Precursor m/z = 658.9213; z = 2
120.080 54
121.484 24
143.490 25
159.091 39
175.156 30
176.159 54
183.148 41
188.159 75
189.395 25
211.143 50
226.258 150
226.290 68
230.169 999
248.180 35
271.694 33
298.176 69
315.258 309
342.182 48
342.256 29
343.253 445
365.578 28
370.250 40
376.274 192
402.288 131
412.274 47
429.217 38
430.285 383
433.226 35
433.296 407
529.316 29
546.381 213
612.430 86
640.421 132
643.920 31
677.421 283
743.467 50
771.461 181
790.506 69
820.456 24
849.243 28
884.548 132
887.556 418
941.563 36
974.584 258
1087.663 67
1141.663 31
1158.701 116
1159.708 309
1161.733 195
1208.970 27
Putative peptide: [+229.1629]-LSPIMLGK[+229.1629] - firm, 99%
Mods: a TMT 6/10/11-plex tag on the N-terminus and a TMT 6/10/11-plex tag on K8; Precursor mass error: -1.7 ppm; Bonds covered: 7 of 7; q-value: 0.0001; Taxon: Homo sapiens
Labelled peaks: 183.148 internal PI-CO; 211.143 internal PI; 230.169 tag ion; 298.176 internal SPI; 315.258 a1; 342.182 internal PIM; 343.253 b1; 376.274 y1; 402.288 a2; 412.274 b2-H2O; 429.217 internal SPIM; 430.285 b2; 433.296 y2; 546.381 y3; 612.430 a4; 640.421 b4; 677.421 y4; 743.467 a5; 771.461 b5; 790.506 y5; 884.548 b6; 887.556 y6; 941.563 b7; 974.584 y7

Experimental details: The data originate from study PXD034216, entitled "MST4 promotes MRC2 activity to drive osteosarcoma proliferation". Sample: Homo sapiens. The sample: strain: SaOS-2; material: osteosarcoma cells; tmt mix: MST4 overexpression and empty vector control, three replicates each. Digestion protease: trypsin. MS/MS on Orbitrap Fusion, fragmentation by HCD.